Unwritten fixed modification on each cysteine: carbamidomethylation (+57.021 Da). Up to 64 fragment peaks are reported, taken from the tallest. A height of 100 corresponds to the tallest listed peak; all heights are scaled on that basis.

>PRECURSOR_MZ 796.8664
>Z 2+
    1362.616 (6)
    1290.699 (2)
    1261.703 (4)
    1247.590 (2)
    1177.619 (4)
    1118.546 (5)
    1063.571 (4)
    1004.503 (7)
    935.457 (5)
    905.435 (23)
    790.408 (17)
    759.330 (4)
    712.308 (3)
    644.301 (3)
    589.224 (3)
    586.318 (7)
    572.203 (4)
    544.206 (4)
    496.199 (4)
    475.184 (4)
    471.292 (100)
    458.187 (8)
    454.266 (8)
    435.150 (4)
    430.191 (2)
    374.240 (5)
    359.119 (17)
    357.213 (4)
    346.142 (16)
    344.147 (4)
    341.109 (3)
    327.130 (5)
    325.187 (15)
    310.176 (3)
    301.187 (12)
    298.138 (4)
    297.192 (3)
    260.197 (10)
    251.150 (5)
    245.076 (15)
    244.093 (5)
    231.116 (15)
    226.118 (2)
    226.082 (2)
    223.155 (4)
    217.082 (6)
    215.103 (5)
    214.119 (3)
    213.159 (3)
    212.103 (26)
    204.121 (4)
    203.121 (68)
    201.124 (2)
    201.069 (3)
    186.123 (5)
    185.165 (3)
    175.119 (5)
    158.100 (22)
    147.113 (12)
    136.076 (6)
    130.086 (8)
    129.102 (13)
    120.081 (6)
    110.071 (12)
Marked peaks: y1 147.11; y2 260.20; y3 374.24; y4 471.29; y5 586.32; y7 790.41; y8 905.44; y9 1004.50; y10 1118.55; y11 1247.59; y12 1362.62; b2 231.12; b3 346.14; b4 475.18; b5 589.22; y1-H2O 129.10; y1-NH3 130.09; y3-NH3 357.21; y4-NH3 454.27; b5-NH3 572.20; a2 203.12; NV-CO internal 186.12; PN internal 212.10; NV internal 214.12; VD internal 215.10; DE-CO internal 217.08; EN-H2O internal 226.08; EN internal 244.09; DE internal 245.08; PNI internal 325.19; DPN internal 327.13; DEN-H2O internal 341.11; VDE internal 344.15; DEN internal 359.12; N(+0.98)GFD internal 435.15; VDEN internal 458.19; imm F 120.08
First choice: MVDENVN(+0.98)GFDPNIK (firm)
Mods: deamidation on N7
Formula: C68H105N17O25S
Explained intensity: 78%
Cleavages seen: 11 of 13
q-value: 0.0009
Residues whose order the peaks leave open: M1-V2, G8-F9

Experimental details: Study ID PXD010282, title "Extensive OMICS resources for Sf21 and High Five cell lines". Organisms in this study: Spodoptera frugiperda and Trichoplusia ni. Sample conditions: strain: Sf21; material: cells; extract: tryptic peptides, high pH reversed-phase prefractionated; method: MaxQuant Andromeda peak list, HCD FTMS. Peptides were produced with trypsin as the protease. Fragment m/z values are singly charged equivalents where a charge could be assigned, and as recorded otherwise.